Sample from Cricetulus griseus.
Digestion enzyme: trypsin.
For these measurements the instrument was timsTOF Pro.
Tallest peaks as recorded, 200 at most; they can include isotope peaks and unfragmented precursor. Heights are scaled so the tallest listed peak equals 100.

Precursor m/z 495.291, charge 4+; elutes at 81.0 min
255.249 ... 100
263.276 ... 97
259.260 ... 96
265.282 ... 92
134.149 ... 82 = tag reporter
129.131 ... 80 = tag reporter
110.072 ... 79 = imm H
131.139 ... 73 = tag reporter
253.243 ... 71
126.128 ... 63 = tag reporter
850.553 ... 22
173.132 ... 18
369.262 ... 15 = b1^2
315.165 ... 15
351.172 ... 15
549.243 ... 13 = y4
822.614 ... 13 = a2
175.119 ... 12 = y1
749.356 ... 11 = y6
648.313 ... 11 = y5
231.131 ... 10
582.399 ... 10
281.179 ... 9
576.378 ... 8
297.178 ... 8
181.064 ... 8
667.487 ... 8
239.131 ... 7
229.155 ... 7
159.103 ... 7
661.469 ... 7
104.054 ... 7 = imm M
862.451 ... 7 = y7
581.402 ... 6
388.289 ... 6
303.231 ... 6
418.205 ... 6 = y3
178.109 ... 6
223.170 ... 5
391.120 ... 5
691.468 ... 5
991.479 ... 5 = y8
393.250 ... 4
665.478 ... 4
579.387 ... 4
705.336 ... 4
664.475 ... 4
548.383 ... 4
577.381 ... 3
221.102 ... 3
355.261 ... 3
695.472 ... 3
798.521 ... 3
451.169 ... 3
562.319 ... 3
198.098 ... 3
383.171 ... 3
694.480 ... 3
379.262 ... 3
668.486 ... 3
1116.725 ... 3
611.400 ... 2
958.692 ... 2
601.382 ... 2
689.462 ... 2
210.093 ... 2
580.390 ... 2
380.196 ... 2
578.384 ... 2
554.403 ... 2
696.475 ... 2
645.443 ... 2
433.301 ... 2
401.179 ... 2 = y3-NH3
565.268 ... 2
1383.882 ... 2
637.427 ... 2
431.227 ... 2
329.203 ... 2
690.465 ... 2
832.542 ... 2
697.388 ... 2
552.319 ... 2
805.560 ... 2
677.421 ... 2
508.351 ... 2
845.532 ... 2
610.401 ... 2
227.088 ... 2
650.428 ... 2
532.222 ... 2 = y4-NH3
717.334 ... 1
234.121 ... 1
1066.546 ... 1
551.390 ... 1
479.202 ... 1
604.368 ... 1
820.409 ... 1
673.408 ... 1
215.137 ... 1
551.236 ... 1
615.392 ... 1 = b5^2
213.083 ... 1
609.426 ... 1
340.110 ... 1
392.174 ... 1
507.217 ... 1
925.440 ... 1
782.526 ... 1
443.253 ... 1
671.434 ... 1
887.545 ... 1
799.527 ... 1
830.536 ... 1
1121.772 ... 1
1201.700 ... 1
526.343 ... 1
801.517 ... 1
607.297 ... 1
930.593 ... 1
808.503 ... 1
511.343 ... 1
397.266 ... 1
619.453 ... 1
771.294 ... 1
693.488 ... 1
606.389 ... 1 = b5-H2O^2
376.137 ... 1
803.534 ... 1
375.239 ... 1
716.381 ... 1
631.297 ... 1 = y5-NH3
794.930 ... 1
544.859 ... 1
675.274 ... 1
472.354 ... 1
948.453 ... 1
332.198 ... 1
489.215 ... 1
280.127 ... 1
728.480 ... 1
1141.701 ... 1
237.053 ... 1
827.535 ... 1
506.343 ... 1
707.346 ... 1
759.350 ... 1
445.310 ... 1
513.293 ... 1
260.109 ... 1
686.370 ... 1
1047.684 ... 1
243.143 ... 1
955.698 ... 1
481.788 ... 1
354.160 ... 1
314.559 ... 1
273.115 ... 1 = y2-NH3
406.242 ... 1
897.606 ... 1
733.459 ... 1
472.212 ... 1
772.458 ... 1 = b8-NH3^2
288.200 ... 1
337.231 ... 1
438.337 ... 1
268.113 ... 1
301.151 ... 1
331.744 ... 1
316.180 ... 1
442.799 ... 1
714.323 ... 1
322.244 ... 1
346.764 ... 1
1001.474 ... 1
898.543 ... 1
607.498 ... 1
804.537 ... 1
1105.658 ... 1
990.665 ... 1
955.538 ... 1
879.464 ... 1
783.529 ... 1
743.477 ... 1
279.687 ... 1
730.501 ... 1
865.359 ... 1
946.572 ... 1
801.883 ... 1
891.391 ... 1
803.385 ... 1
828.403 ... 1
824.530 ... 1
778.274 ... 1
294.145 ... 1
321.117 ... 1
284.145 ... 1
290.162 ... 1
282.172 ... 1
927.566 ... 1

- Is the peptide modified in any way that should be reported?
  Affirmative: a TMTpro tag on the N-terminus and a TMTpro tag on K1.

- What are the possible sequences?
  1. (+304.21)-K(+304.21)LHELTVMQDR 0.99

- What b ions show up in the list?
  b1 and b5.

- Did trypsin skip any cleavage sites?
  The missed-cleavage count is 1, with no cut after K1.